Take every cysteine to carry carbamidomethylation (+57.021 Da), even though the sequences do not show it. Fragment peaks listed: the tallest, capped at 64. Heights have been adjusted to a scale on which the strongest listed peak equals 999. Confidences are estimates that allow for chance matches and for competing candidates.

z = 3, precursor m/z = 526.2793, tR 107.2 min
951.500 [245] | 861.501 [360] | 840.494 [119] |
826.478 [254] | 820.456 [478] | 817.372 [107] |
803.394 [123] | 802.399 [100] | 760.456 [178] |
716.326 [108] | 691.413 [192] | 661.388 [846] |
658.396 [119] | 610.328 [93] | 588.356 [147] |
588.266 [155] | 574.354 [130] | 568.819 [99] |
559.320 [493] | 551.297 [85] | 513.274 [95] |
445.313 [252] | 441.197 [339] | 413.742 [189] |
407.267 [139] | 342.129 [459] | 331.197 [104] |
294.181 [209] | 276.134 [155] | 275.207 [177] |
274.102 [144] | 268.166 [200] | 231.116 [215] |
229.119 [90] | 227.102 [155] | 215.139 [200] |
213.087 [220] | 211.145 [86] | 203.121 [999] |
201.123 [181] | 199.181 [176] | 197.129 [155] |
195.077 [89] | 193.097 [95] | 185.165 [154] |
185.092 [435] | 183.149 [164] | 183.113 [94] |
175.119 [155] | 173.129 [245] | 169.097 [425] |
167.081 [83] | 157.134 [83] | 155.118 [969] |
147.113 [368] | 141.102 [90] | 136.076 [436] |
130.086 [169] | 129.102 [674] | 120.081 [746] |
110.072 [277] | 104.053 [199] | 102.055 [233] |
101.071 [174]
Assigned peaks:
y1 +K: 147.113
y2 +K: 275.207
y4 +GL: 445.313
y5 +E: 574.354
y6 +S: 661.388
y6 2+: 331.197
y7 +V: 760.456
y8 +T: 861.501
y10 2+ +FQ: 568.819
b2 +DP: 213.087
b3 +E: 342.129
b4 +V: 441.197
b5 +F: 588.266
b6 +Q: 716.326
b7 +T: 817.372
y1-H2O: 129.102
y1-NH3: 130.086
b2-H2O: 195.077
a2: 185.092
internal SEG: 274.102
immonium Q: 101.071
immonium E: 102.055
immonium F: 120.081
Best hit: DPEVFQTVSEGLKK, very high, 99%
Mods: none | Formula: C70H113N17O24 | Theoretical neutral mass: 1575.8144 Da | From protein: EH domain-containing protein 3 (EHD3, Q9NZN3) | Precursor neutral mass: 1575.816 Da
Likely interfering peptide: VMENGLLFK (2+, m/z 525.79): b2 231.116, y2 294.181, y3 407.267, y6 691.413, y7 820.456, y8 951.500

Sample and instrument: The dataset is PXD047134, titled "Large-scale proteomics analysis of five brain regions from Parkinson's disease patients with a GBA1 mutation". The sample was sourced from Homo sapiens. Sample details: material: brain tissue; clinical group: idiopathic Parkinson's disease. Protease used: trypsin. The measurements used Q Exactive HF as the mass spectrometer and HCD for fragmentation.